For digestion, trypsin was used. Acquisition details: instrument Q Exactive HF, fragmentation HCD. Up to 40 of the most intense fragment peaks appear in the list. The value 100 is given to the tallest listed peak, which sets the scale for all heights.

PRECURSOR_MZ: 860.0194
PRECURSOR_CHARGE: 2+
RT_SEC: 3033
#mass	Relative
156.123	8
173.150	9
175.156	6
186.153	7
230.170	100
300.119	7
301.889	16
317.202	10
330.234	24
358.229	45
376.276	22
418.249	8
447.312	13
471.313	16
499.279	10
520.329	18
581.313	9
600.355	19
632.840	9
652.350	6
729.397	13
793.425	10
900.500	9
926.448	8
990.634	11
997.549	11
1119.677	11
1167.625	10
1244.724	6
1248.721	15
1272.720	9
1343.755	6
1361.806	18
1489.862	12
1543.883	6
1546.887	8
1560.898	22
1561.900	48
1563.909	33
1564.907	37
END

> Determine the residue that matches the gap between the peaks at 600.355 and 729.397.
The gap equals 129.042 and corresponds to glutamate (E), which has a residue mass of 129.043.

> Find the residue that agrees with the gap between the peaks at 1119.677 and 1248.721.
The match is glutamate (E): gap 129.044, residue mass 129.043.

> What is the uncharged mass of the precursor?
1718.024 Da, where the mass equals 2 times (m/z − 1.00728).

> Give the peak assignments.
376.276  y1 +K[+229.1629]
447.312  y2 +A
990.634  y5 +EGK[+229.1629]
1119.677  y6 +E
1248.721  y7 +E
1361.806  y8 +L
358.229  b1 +[+229.1629]-Q
471.313  b2 +L
600.355  b3 +E
729.397  b4 +E
1272.720  b7 +EGK[+229.1629]
1343.755  b8 +A
330.234  a1
1244.724  a7
230.170  intact tag

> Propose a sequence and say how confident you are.
1. [+229.1629]-QLEEEGK[+229.1629]AK[+229.1629] (very strong, 99%)

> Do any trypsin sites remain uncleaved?
The chain stayed uncut after K7, which makes 1.

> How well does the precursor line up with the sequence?
Referenced to the computed m/z of 860.0164, the error is +3.5 ppm.

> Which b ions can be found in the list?
b1, b2, b3, b4, b7 and b8.